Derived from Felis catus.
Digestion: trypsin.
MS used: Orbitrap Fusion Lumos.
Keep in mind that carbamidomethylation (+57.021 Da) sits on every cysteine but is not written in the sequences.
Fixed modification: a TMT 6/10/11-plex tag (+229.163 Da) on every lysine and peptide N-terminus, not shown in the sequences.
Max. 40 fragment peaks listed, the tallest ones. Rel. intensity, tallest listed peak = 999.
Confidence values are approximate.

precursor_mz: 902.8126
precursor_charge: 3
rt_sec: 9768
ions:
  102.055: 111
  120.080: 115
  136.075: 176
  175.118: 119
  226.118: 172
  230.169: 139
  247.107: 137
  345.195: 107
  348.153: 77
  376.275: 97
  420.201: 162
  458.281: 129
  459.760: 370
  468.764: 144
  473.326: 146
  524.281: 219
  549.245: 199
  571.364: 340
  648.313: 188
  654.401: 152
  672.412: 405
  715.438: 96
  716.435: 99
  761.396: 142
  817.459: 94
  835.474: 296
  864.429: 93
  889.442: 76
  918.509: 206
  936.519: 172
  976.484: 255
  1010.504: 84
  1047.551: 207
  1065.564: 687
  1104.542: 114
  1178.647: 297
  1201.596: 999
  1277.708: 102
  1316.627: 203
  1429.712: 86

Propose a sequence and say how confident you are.
DILTYTELVLDPQSQLVEMNR
Assignment confidence: 99%

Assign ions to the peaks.
102.055 = immonium E | 136.075 = immonium Y | 175.118 = y1 | 226.118 = int PQ | 230.169 = intact tag | 345.195 = b1 | 420.201 = y3 | 458.281 = b2 | 549.245 = y4 | 571.364 = b3 | 648.313 = y5 | 654.401 = b4-H2O | 672.412 = b4 | 761.396 = y6 | 817.459 = b5-H2O | 835.474 = b5 | 918.509 = b6-H2O | 936.519 = b6 | 976.484 = y8 | 1047.551 = b7-H2O | 1065.564 = b7 | 1104.542 = y9 | 1178.647 = b8 | 1201.596 = y10 | 1277.708 = b9 | 1316.627 = y11 | 1429.712 = y12